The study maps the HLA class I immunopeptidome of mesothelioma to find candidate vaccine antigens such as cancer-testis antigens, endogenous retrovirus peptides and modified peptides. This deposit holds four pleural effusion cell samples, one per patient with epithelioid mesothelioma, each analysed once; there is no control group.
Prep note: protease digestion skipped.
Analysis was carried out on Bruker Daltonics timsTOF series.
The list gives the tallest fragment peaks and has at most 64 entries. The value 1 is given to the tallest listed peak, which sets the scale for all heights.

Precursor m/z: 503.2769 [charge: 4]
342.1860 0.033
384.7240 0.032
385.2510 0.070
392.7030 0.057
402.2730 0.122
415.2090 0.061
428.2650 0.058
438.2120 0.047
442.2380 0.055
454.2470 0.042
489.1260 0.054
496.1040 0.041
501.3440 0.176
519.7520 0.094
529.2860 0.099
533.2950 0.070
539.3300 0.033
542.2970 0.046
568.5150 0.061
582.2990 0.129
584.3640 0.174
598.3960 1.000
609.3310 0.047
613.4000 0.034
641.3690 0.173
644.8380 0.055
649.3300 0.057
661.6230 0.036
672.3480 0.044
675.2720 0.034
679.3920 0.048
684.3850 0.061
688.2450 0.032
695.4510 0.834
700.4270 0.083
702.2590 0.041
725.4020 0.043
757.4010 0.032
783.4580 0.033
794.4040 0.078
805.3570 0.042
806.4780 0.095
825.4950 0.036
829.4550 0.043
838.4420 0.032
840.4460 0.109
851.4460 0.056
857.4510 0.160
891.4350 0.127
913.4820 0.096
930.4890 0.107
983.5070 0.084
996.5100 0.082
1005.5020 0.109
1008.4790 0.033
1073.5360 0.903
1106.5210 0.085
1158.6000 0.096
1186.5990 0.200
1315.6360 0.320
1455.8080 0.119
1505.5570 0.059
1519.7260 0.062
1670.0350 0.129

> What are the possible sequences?
KRWIGSETDLEPPVVKR (high, 99%)

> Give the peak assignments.
402.2730 is y3; 501.3440 is y4; 598.3960 is y5; 695.4510 is y6; 584.3640 is b4; 641.3690 is b5; 857.4510 is b7; 1073.5360 is b9; 1186.5990 is b10; 1315.6360 is b11; 385.2510 is y3-NH3; 806.4780 is y7-H2O; 454.2470 is b3-NH3; 840.4460 is b7-NH3; 649.3300 is b11-H2O^2; 829.4550 is a7; 1158.6000 is a10

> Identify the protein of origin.
Protein phosphatase 1 regulatory subunit 12A (PPP1R12A, O14974), residues 15 to 31.

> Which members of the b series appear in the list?
b4, b5, b7, b9, b10 and b11.